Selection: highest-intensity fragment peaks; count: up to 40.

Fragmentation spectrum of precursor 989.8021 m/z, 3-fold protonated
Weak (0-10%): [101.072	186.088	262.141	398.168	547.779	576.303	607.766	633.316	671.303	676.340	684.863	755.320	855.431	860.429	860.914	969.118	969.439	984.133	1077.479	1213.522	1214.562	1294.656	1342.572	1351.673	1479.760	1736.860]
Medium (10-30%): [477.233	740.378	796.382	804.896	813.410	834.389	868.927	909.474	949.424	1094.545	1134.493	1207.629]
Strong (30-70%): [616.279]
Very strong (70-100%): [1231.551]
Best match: YGKFHYLGQLSGQEQPGQDEEVSQDK
Confidence: high
Monoisotopic mass: 2966.3682 Da | Precursor mass error: +5.5 ppm | Matched intensity: 87% | Cleavages seen: 17 of 25 | Organism: Acididesulfobacillus acetoxydans
Annotated peaks: {"101.07": "Imm-Q", "186.09": "internal GQ", "262.14": "y2", "398.17": "internal PGQD", "477.23": "y4", "547.78": "b9²⁺", "576.30": "y5", "607.77": "y11-NH3²⁺", "616.28": "y11²⁺", "633.32": "b5", "671.30": "y12-H2O²⁺", "676.34": "b12²⁺", "740.38": "b13²⁺", "796.38": "b6", "804.90": "b14²⁺", "834.39": "y7", "860.43": "b15-NH3²⁺", "868.93": "b15²⁺", "909.47": "b7", "949.42": "y8", "984.13": "prec-NH3³⁺", "1077.48": "y9", "1094.55": "b9", "1134.49": "y10", "1207.63": "b10", "1213.52": "y11-H2O", "1231.55": "y11", "1294.66": "b11", "1342.57": "y12-NH3", "1351.67": "b12", "1479.76": "b13", "1736.86": "b15"}

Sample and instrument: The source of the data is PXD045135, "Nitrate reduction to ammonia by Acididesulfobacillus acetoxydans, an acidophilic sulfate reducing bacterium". The sample comes from Acididesulfobacillus acetoxydans. Sample details: strain: DSM 29876; material: cells; medium: anoxic basal medium with glycerol and yeast extract; time: mid-exponential phase; treatment: sulfate as electron acceptor (20 mM sulfate). The sample was digested using trypsin. Precursors were fragmented using HCD; instrument: Orbitrap Exploris 480.